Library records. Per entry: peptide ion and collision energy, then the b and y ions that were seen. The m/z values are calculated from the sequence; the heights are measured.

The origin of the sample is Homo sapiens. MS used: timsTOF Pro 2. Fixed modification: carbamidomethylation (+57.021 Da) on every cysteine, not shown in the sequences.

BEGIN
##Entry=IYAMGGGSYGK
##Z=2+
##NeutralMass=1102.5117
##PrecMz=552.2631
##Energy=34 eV
827.372   21 <y9>
756.334   24 <y8>
625.294   34 <y7>
511.251   9 <y5>
454.230   100 <y4>
367.198   68 <y3>
END

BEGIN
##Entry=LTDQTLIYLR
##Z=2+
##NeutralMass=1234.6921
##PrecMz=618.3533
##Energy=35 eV
1122.615   32 <y9>
1021.568   37 <y8>
906.541   30 <y7>
785.440   12 <b7>
778.482   77 <y6>
677.434   41 <y5>
672.356   25 <b6>
564.350   100 <y4>
559.272   21 <b5>
451.266   33 <y3>
330.166   18 <b3>
288.203   36 <y2>
END

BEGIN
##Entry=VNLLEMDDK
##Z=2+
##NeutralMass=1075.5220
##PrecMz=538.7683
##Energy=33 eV
977.461   27 <y8>
863.418   54 <y7>
750.334   88 <y6>
637.250   88 <y5>
508.207   66 <y4>
377.167   75 <y3>
262.140   100 <y2>
214.119   67 <b2>
END

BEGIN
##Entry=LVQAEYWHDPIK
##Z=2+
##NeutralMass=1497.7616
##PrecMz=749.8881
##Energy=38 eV
1286.616   56 <y10>
1239.579   61 <b10>
1158.558   76 <y9>
1142.526   70 <b9>
1087.521   67 <y8>
958.478   67 <y7>
795.415   78 <y6>
704.361   34 <b6>
609.336   63 <y5>
541.298   33 <b5>
472.277   80 <y4>
412.255   100 <b4>
357.250   84 <y3>
341.218   85 <b3>
END

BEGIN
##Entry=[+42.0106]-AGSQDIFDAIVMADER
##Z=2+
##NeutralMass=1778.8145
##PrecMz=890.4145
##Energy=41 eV
1166.551   54 <y10>
1019.483   100 <y9>
947.411   76 <b9>
904.456   48 <y8>
876.373   28 <b8>
833.419   65 <y7>
761.346   86 <b7>
720.334   14 <y6>
621.266   31 <y5>
614.278   85 <b6>
501.194   39 <b5>
490.226   89 <y4>
419.188   55 <y3>
END